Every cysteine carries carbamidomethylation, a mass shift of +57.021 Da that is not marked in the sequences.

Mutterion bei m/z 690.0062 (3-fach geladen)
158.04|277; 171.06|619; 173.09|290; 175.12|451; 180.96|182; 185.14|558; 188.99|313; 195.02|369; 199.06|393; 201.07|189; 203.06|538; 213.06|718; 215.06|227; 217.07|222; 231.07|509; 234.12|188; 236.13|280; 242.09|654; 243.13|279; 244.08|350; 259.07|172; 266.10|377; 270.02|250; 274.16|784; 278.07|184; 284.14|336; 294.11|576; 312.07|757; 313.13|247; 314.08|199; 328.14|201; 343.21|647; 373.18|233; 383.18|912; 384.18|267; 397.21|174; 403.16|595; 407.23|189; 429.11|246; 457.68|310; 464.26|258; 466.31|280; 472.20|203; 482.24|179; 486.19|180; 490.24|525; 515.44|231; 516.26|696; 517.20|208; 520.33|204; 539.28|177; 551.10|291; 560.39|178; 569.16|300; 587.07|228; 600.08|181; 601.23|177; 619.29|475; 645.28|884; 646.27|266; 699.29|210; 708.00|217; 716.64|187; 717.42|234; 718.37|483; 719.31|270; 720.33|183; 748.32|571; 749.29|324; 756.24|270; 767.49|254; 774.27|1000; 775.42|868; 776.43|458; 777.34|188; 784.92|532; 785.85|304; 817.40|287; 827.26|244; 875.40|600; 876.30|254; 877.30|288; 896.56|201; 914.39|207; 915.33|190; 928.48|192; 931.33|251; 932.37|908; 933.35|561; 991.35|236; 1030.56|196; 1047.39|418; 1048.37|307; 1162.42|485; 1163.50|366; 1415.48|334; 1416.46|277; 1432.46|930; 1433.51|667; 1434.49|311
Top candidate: ETVAVK[Label:13C(6)15N(2)]PTENNEEEFTSK[Label:13C(6)15N(2)]
Confidence in the match: firm, 99%
Modifications: a heavy SILAC label on K6 and a heavy SILAC label on K18
Chemical formula: C75[13C]12H138N18[15N]4O35
Monoisotopic mass: 2066.9979 Da
Precursor error: -0.5 ppm
Share of listed intensity explained: 27%
Bonds covered: 10 of 17
Protein match: Eukaryotic translation initiation factor 5B (EIF5B, O60841)
Protein's organism: Homo sapiens
Order not fixed by the main ion series: E1-T2, V3-V5, P7-N10, S17-K18
Matched peaks: 1432.46 y12; 383.18 b4-H2O; 213.06 b2-H2O; 1433.51 y12 isotope; 242.09 y2; 343.21 y3; 748.32 y6; 203.06 a2; 784.92 y13++; 490.24 y4; 231.07 b2; 619.29 y5; 749.29 y6 isotope; 877.30 y7; 817.40 b8-NH3; 384.18 b4-H2O isotope; 991.35 y8; 373.18 a4; 914.39 b16++; 472.20 y4-H2O or a5; 482.24 b9++ or b5-H2O; 539.28 b10++

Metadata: The biological material was derived from Homo sapiens. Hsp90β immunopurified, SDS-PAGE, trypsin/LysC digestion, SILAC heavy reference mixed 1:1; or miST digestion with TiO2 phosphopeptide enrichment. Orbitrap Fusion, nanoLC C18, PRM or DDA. Instrument: Orbitrap Fusion. Low-resolution MS/MS; allow 0.5 m/z on fragment masses.